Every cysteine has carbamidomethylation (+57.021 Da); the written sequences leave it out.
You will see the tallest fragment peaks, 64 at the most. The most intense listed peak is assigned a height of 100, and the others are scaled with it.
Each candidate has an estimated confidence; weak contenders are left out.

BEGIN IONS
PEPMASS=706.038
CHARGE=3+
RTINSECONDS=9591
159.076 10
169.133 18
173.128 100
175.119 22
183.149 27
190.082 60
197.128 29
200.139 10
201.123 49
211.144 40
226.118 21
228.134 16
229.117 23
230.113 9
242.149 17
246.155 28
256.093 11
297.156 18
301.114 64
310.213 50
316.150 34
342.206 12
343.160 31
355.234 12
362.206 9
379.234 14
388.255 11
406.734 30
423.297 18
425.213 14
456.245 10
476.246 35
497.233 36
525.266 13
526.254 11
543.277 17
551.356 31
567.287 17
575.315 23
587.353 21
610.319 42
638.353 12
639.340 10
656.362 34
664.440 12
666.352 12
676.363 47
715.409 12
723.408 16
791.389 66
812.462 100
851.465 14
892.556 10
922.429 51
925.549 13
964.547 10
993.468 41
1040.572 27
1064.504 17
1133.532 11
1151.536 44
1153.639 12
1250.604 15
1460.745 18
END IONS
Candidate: SIDLNIPLVSAAMDTVTEAR [0.99]
Modifications: none | Formula: C90H154N24O32S | Calculated monoisotopic mass: 2115.0882 Da | Bonds covered: 15 of 19 | Order not fixed by the main ion series: S1-I2, L4-N5, P7-L8, T17-E18
Fragment assignments: internal SA (159.076), a2+ (173.128), y1+ (175.119), internal IP-CO (183.149), internal LN-CO (200.139), b2+ (201.123), internal IP (211.144), internal LN (228.134), internal ID (229.117), y4-NH3++ (230.113), y2+ (246.155), internal PLV (310.213), b3+ (316.150), internal DLN (343.160), internal IPLV (423.297), internal IDLN (456.245), y4+ (476.246), y9++ (497.233), b5-H2O+ (525.266), b5-NH3+ (526.254), b5+ (543.277), y5+ (575.315), b6-H2O+ (638.353), b6-NH3+ (639.340), b6+ (656.362), y6+ (676.363), y7+ (791.389), y8+ (922.429), y9+ (993.468), y10+ (1064.504), y11-H2O+ (1133.532), y11+ (1151.536), y12+ (1250.604), y14+ (1460.745)

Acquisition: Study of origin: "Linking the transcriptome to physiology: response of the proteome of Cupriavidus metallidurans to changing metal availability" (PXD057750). Material from Cupriavidus metallidurans CH34 was analysed. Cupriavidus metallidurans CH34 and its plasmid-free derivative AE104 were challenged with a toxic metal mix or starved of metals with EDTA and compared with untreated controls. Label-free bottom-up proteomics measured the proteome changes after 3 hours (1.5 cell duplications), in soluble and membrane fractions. Enzyme used for proteolysis: trypsin. MS instrument: Orbitrap Exploris 480 | fragmentation: HCD.